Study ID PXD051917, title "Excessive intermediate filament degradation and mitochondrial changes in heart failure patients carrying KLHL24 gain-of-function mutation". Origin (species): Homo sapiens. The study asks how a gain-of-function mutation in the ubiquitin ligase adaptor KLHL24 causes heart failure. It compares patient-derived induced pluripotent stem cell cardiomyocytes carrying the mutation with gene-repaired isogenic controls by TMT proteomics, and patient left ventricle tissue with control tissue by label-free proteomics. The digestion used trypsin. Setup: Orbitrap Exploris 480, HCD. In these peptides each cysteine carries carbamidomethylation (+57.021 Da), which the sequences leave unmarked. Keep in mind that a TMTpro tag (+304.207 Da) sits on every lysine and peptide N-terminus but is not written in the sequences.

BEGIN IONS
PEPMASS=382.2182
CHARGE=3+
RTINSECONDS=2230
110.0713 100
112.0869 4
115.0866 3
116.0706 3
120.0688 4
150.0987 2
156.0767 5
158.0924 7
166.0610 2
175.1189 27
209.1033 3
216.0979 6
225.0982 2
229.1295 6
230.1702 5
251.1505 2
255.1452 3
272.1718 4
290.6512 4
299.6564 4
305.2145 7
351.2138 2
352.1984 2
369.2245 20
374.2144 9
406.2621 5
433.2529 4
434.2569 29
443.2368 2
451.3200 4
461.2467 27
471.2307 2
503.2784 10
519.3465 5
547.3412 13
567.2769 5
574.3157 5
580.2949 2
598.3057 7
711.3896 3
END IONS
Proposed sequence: ELHSGAAR
Certainty: 0.99
Modified residues: only the fixed ones
Molecular formula: C42[13C]7H82N14[15N]2O15
Theoretical neutral mass: 1143.6321 Da
Cleavages seen: 5 of 7
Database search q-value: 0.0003
From protein: Titin (TTN, Q8WZ42)
Protein's organism: Homo sapiens
Measured neutral mass: 1143.633 Da
Peak assignments:
m/z 110.0713: H immonium
m/z 434.2569: b1
m/z 461.2467: y5
m/z 175.1189: y1
m/z 547.3412: b2
m/z 374.2144: y4
m/z 158.0924: y1-NH3
m/z 305.2145: cleaved tag
m/z 598.3057: y6
m/z 216.0979: int. SGA
m/z 229.1295: y2-NH3
m/z 406.2621: a1
m/z 519.3465: a2
m/z 290.6512: y6-H2O++
m/z 299.6564: y6++
m/z 112.0869: R-NH3 immonium
m/z 711.3896: y7
m/z 225.0982: int. HS
m/z 580.2949: y6-H2O
m/z 443.2368: y5-H2O
m/z 251.1505: int. LH